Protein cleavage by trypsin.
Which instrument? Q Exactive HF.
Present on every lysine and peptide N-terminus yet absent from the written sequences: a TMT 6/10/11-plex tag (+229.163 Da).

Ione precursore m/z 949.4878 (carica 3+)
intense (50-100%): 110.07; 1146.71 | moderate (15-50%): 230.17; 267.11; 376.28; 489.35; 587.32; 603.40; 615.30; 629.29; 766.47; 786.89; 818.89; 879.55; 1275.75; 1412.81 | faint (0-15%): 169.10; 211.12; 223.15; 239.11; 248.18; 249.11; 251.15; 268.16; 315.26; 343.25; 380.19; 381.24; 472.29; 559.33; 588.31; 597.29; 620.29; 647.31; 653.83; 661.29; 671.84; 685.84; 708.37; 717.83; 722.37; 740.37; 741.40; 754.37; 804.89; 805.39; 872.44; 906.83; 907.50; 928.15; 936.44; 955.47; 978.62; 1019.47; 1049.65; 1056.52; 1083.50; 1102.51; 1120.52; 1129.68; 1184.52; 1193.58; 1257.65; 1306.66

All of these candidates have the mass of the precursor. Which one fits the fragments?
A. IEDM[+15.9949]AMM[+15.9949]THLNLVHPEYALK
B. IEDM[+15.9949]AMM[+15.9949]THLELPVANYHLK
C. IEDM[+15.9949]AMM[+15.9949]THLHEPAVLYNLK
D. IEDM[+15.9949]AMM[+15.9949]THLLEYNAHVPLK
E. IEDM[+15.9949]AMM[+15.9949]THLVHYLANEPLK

Pick C, IEDM[+15.9949]AMM[+15.9949]THLHEPAVLYNLK.

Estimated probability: 90%
What each peak is: 1146.71 (y8) | 110.07 (H immonium) | 230.17 (tag ion) | 376.28 (y1) | 766.47 (y4) | 879.55 (y5) | 603.40 (y3) | 587.32 (b3) | 267.11 (HE internal) | 1275.75 (y9) | 1412.81 (y10) | 559.33 (a3) | 251.15 (HL internal) | 239.11 (TH internal) | 805.39 (b5) | 1120.52 (b8-CH4SO) | 315.26 (a1) | 343.25 (b1) | 978.62 (y6) | 661.29 (b9++) | 380.19 (LHE internal) | 928.15 (p-CH4SO+++) | 472.29 (b2) | 936.44 (b6) | 872.44 (b6-CH4SO) | 1129.68 (y8-NH3) | 169.10 (PA internal) | 211.12 (TH-CO internal) | 1019.47 (b7-CH4SO) | 1049.65 (y7) | 1184.52 (b8) | 717.83 (b10++)